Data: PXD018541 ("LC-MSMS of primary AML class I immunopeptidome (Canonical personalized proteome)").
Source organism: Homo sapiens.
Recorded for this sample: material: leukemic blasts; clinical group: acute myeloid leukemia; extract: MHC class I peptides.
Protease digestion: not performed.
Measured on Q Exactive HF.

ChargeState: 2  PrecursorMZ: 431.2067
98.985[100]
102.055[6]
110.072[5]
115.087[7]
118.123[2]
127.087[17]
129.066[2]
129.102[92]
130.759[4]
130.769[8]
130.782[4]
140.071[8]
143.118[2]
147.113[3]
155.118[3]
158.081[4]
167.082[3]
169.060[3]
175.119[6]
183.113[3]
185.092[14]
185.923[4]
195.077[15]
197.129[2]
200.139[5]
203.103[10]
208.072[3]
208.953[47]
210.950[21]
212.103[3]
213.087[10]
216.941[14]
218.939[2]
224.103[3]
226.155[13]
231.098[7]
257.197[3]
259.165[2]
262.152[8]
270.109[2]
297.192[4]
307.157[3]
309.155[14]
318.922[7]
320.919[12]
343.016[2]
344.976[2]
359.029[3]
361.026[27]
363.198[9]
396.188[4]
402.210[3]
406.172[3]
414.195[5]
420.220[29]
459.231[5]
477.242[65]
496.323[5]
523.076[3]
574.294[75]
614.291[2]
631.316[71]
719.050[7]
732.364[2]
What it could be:
* ETGPGGTSR, confident
Chemical formula: C33H56N12O15 | Explained intensity: 38% | Protein: FMR1-interacting protein NUFIP2 (NUFIP2, Q7Z417) | Position in protein: 283-291 | Observed mass: 860.399 Da | Residues whose order the peaks leave open: none
Peaks accounted for: 102.055: a1 | 175.119: y1 | 203.103: a2 | 212.103: internal GPG | 213.087: b2-H2O | 231.098: b2 | 262.152: y2 | 270.109: b3-H2O | 307.157: y7-H2O++ | 363.198: y3 | 402.210: y4-H2O | 420.220: y4 | 459.231: y5-H2O | 477.242: y5 | 574.294: y6 | 614.291: y7-NH3 | 631.316: y7 | 732.364: y8